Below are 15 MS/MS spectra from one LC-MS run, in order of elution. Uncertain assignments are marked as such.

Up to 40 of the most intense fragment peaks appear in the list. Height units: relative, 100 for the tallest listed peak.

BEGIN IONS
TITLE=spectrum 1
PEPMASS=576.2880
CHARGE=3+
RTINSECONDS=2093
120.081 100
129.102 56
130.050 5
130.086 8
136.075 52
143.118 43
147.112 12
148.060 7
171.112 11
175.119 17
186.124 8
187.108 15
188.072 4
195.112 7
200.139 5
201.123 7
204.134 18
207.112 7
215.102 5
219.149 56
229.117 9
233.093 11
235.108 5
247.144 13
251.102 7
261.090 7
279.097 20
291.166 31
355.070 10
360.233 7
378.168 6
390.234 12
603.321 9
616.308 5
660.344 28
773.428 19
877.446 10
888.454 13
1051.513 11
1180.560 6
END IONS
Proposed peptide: FVMESGAKGCEVVVSGK - 0.90
Observed mass: 1725.842 Da
Explained peaks: 120.081: Imm-F, 129.102: y1-H2O, 130.086: y1-NH3, 147.112: y1, 186.124: y2-H2O, 187.108: y2-NH3, 200.139: internal-AK, 201.123: internal-EV-CO, 204.134: y2, 219.149: a2, 229.117: internal-EV, 233.093: internal-ME-CO, 247.144: b2, 261.090: internal-ME, 291.166: y3, 390.234: y4, 877.446: y9

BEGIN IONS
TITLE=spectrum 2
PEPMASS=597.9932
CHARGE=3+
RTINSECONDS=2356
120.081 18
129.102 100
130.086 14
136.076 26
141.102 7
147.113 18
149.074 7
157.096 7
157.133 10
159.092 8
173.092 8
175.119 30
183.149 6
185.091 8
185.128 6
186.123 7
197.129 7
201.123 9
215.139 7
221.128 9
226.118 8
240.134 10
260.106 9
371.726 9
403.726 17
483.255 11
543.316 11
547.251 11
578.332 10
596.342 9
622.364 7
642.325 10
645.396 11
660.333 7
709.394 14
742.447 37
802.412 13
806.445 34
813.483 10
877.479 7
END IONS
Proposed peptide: MQKEITALAPSSM[Oxidation]KIK - 0.90
Calculated monoisotopic mass: 1790.9634 Da | Bonds covered: 7 of 15 | Observed mass: 1790.958 Da
Explained peaks: 129.102: y1-H2O, 130.086: y1-NH3, 147.113: y1, 260.106: b2, 371.726: y7-CH4SO++, 403.726: y7++, 547.251: internal-PSSM[Oxidation]K, 622.364: y5, 645.396: y6-CH4SO, 660.333: internal-PSSM[Oxidation]KI, 709.394: y6, 742.447: y7-CH4SO, 802.412: b7, 806.445: y7, 813.483: y8-CH4SO, 877.479: y8

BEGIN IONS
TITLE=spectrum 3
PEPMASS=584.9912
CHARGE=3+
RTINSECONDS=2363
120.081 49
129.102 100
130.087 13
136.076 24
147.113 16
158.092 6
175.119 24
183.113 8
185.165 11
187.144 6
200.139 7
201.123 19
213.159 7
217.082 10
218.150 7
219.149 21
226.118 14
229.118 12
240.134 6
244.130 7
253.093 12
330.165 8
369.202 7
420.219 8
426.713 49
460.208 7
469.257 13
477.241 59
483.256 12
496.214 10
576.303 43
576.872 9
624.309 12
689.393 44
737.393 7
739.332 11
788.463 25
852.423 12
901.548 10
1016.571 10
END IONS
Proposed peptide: IDKGSVHDIVLVGGSTR - 0.99
Calculated monoisotopic mass: 1751.9530 Da | Bonds covered: 8 of 16 | Observed mass: 1751.952 Da
Explained peaks: 158.092: y1-NH3, 175.119: y1, 185.165: internal-IV-CO, 201.123: a2, 213.159: internal-IV, 229.118: b2, 244.130: internal-DK, 253.093: internal-HD, 369.202: b7++, 420.219: y4, 426.713: b8++, 477.241: y5, 483.256: b9++, 689.393: y7, 737.393: b7, 788.463: y8, 852.423: b8, 901.548: y9, 1016.571: y10

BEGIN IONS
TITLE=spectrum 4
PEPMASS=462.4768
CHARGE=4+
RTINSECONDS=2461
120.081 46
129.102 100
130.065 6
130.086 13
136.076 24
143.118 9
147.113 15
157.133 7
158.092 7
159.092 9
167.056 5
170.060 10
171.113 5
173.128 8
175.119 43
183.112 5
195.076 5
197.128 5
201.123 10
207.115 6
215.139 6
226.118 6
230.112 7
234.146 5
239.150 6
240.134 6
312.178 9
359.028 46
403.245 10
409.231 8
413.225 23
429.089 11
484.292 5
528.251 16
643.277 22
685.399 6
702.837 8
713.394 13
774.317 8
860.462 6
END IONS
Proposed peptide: GGVTQVRVEFMDDTHR - 0.90
Calculated monoisotopic mass: 1845.8792 Da | Bonds covered: 7 of 15 | Observed mass: 1845.878 Da
Explained peaks: 120.081: Imm-F, 158.092: y1-NH3, 175.119: y1, 207.115: y3++, 312.178: y2, 413.225: y3, 528.251: y4, 643.277: y5, 702.837: y11++, 774.317: y6

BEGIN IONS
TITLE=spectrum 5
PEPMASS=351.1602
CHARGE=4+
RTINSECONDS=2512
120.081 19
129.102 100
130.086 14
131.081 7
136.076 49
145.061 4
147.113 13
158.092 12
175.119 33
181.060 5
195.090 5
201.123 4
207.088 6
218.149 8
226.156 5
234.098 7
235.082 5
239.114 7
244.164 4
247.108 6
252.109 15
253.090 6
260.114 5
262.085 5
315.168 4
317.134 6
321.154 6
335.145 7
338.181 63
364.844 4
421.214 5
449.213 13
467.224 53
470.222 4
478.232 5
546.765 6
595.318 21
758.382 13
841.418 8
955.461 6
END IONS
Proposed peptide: SGTHNM[Oxidation]YKEYR - 0.99
Calculated monoisotopic mass: 1400.6143 Da | Bonds covered: 6 of 10 | Observed mass: 1400.612 Da
Explained peaks: 136.076: Imm-Y, 145.061: b2, 158.092: y1-NH3, 175.119: y1, 239.114: internal-TH, 252.109: internal-HN, 262.085: internal-NM[Oxidation], 321.154: y2-NH3, 338.181: y2, 449.213: y3-H2O, 467.224: y3, 595.318: y4, 758.382: y5, 841.418: y6-CH4SO, 955.461: y7-CH4SO

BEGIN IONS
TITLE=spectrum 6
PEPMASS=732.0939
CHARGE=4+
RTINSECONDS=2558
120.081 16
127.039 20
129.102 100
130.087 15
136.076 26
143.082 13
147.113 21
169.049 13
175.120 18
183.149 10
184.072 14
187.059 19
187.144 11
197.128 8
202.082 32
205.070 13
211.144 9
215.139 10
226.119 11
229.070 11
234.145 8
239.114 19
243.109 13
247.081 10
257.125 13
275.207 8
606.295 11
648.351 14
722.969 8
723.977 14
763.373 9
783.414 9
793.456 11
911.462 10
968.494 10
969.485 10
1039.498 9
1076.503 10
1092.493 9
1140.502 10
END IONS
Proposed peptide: GGSM[Oxidation]GDAGGAGDRVLNQILTEM[Oxidation]DGMNAKK - 0.60
Observed mass: 2924.346 Da
Explained peaks: 129.102: y1-H2O, 130.087: y1-NH3, 147.113: y1, 184.072: b3-H2O, 202.082: b3, 243.109: internal-GGAG, 257.125: internal-AGGA, 275.207: y2, 648.351: y6, 763.373: y7, 1076.503: y10-CH4SO, 1140.502: y10

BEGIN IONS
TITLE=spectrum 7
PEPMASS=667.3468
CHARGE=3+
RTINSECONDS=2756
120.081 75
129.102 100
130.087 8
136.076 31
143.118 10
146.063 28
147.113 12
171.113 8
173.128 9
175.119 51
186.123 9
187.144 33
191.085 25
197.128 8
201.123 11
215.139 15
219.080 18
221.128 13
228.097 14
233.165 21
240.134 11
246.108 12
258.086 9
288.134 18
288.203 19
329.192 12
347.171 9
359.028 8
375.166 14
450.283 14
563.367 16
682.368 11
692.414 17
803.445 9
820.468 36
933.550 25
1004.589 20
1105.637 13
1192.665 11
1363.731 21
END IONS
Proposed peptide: MSGTFIGNSTAIQELFKR - 0.99
Calculated monoisotopic mass: 1999.0197 Da | Bonds covered: 11 of 17 | Observed mass: 1999.019 Da
Explained peaks: 120.081: Imm-F, 143.118: internal-IG-CO, 171.113: internal-IG, 175.119: y1, 191.085: a2, 219.080: b2, 228.097: internal-SGT-H2O, 246.108: internal-SGT, 450.283: y3, 563.367: y4, 682.368: y12++, 692.414: y5, 803.445: y6-NH3, 820.468: y6, 933.550: y7, 1004.589: y8, 1105.637: y9, 1192.665: y10, 1363.731: y12

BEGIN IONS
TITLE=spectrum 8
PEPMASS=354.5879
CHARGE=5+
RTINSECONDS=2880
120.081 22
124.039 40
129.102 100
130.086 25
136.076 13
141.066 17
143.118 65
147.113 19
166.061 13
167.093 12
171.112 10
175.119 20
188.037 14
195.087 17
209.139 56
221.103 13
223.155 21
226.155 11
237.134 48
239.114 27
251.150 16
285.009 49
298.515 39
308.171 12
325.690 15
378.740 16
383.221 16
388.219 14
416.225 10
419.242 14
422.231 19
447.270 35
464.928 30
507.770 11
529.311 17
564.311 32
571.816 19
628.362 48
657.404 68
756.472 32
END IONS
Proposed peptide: AGM[Oxidation]THIVRDLDRPGSK - 0.90
Calculated monoisotopic mass: 1767.9050 Da | Bonds covered: 5 of 15 | Observed mass: 1767.903 Da
Explained peaks: 129.102: y1-H2O, 130.086: y1-NH3, 147.113: y1, 388.219: y4, 419.242: y11+++, 464.928: y12+++, 571.816: y10++, 628.362: y11++

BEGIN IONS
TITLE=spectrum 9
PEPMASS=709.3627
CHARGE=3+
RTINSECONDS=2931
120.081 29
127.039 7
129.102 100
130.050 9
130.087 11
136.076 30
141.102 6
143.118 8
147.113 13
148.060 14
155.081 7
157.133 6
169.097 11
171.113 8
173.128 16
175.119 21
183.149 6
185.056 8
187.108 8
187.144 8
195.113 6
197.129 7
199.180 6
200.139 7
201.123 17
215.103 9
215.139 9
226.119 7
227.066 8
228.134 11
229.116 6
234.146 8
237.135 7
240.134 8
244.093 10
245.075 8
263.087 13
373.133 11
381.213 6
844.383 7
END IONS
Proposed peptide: KFLDGIYVSERNTIVQDE - 0.60
Observed mass: 2125.066 Da
Explained peaks: 120.081: Imm-F, 130.050: y1-H2O, 136.076: Imm-Y, 148.060: y1, 245.075: y2-H2O, 263.087: y2, 373.133: y3-H2O

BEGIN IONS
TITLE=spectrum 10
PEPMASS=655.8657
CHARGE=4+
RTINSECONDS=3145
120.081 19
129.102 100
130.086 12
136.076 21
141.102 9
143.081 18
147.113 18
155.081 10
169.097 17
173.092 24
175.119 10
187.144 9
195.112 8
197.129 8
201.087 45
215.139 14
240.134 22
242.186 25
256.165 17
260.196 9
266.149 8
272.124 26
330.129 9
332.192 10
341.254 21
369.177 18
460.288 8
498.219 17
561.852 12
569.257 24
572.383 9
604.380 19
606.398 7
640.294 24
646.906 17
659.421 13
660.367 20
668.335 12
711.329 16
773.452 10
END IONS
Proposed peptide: LKVPPAINQFTHTLDANTSAQLLK - 0.90
Calculated monoisotopic mass: 2619.4384 Da | Bonds covered: 6 of 23 | Observed mass: 2619.434 Da
Explained peaks: 120.081: Imm-F, 129.102: y1-H2O, 130.086: y1-NH3, 147.113: y1, 187.144: y3++, 242.186: b2, 260.196: y2, 341.254: b3, 606.398: b6

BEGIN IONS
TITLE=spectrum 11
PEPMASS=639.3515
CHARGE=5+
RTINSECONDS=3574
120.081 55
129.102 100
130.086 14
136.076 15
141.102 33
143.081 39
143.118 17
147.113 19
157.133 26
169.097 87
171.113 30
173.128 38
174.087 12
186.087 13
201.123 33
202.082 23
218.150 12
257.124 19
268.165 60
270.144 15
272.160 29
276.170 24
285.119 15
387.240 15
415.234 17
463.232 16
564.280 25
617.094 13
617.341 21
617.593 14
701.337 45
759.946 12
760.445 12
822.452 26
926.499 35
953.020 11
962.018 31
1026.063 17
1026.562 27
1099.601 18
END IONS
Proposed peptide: AANSTVALPAVFKAPIRPDIVNFVHTNMAK - 0.90
Calculated monoisotopic mass: 3191.7278 Da | Bonds covered: 12 of 29 | Observed mass: 3191.721 Da
Explained peaks: 120.081: Imm-F, 129.102: y1-H2O, 130.086: y1-NH3, 143.081: b2, 147.113: y1, 201.123: y2-NH3, 218.150: y2, 257.124: b3, 268.165: internal-PAV, 272.160: internal-TVA, 415.234: internal-PAVF, 463.232: y4, 564.280: y5, 701.337: y6, 822.452: y22+++, 926.499: y16++, 953.020: y17-H2O++, 962.018: y17++, 1026.063: y18++, 1026.562: y18++ M+1, 1099.601: y19++

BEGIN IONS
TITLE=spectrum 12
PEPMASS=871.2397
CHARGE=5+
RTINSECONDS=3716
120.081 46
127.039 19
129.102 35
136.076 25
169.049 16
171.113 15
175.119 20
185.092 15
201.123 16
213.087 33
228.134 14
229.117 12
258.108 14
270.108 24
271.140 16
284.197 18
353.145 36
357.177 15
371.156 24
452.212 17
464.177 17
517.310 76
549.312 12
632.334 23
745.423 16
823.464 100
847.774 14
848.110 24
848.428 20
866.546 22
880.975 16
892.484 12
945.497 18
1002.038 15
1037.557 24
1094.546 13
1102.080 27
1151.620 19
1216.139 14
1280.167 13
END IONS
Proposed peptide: LGLADKYEGFTEPDGTVQEVEALEDGPRPFKAFLDTGLAR - 0.90
Calculated monoisotopic mass: 4351.1648 Da | Bonds covered: 17 of 39 | Observed mass: 4351.162 Da
Explained peaks: 120.081: Imm-F, 136.076: Imm-Y, 171.113: b2, 175.119: y1, 185.092: internal-PD-CO, 201.123: internal-TV, 213.087: internal-PD, 228.134: internal-VQ, 229.117: internal-EV, 258.108: internal-QE, 270.108: internal-PDG, 284.197: b3, 357.177: internal-VQE, 371.156: internal-PDGT, 517.310: y5, 549.312: y15+++, 632.334: y6, 745.423: y7, 823.464: y15++, 880.975: y16++, 892.484: y8, 945.497: y17++, 1002.038: y18++, 1037.557: y19++, 1094.546: b10, 1102.080: y20++, 1151.620: y21++, 1216.139: y22++, 1280.167: y23++

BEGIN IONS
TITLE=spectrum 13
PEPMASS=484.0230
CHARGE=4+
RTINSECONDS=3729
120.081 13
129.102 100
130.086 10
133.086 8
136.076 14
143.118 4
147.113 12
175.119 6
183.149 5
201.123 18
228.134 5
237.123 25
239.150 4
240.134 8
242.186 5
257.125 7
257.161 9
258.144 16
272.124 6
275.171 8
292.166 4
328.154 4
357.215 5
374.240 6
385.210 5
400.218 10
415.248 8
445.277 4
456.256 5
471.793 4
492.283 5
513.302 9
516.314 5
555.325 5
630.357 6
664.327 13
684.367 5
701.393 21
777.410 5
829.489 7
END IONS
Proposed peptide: TYKVGDIVDIKANAAVQK - 0.99
Calculated monoisotopic mass: 1932.0680 Da | Bonds covered: 12 of 17 | Observed mass: 1932.063 Da
Explained peaks: 129.102: y1-H2O, 130.086: y1-NH3, 136.076: Imm-Y, 147.113: y1, 228.134: internal-VQ, 237.123: a2, 242.186: internal-IK, 257.125: internal-ANA, 257.161: y2-H2O, 258.144: y2-NH3, 272.124: internal-VGD, 275.171: y2, 292.166: internal-YK, 357.215: y3-NH3, 374.240: y3, 385.210: internal-VGDI, 400.218: internal-KVGD, 415.248: y8++, 445.277: y4, 471.793: y9++, 492.283: b4, 516.314: y5, 630.357: y6, 664.327: b6, 684.367: y7-NH3, 701.393: y7, 777.410: b7, 829.489: y8

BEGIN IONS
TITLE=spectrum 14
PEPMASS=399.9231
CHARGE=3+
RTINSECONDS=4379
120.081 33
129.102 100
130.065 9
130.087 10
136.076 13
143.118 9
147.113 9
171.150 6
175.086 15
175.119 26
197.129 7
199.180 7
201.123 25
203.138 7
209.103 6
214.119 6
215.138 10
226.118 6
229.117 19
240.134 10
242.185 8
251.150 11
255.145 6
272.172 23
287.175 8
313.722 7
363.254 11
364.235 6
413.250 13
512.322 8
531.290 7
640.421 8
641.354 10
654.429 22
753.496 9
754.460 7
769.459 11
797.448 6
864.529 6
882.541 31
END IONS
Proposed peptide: IKKAGGVVELIA - 0.90
Calculated monoisotopic mass: 1196.7493 Da | Bonds covered: 5 of 11 | Observed mass: 1196.747 Da
Explained peaks: 203.138: y2, 242.185: b2, 654.429: b7, 753.496: b8, 864.529: b9-H2O, 882.541: b9

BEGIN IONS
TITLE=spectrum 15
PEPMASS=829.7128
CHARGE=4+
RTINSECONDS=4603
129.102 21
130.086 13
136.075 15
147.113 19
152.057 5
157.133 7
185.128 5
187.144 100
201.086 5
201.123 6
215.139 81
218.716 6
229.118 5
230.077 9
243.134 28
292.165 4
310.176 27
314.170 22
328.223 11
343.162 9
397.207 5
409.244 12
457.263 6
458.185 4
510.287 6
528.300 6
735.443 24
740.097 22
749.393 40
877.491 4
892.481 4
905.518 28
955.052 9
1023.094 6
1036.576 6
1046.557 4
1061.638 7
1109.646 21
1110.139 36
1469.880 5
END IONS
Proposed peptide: TLLEAIDNIDPPVRPSDKPLRLPLQDVYK - 0.90
Calculated monoisotopic mass: 3314.8238 Da | Bonds covered: 10 of 28 | Observed mass: 3314.822 Da
Explained peaks: 129.102: y1-H2O, 130.086: y1-NH3, 136.075: Imm-Y, 147.113: y1, 157.133: internal-AI-CO, 185.128: internal-AI, 187.144: a2, 201.086: internal-EA, 201.123: internal-ID-CO, 215.139: b2, 229.118: internal-ID, 230.077: internal-DN, 243.134: internal-LE, 292.165: y2-H2O, 310.176: y2, 314.170: internal-LEA, 328.223: b3, 343.162: internal-IDN, 409.244: y3, 457.263: b4, 458.185: internal-DNID, 510.287: b5-H2O, 528.300: b5, 735.443: y12++, 740.097: y19+++, 892.481: y23+++, 1109.646: y19++, 1110.139: y19++ M+1, 1469.880: y12

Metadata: Proteins were cut into peptides with trypsin. Instrument used: Q Exactive. Fragmentation used: HCD.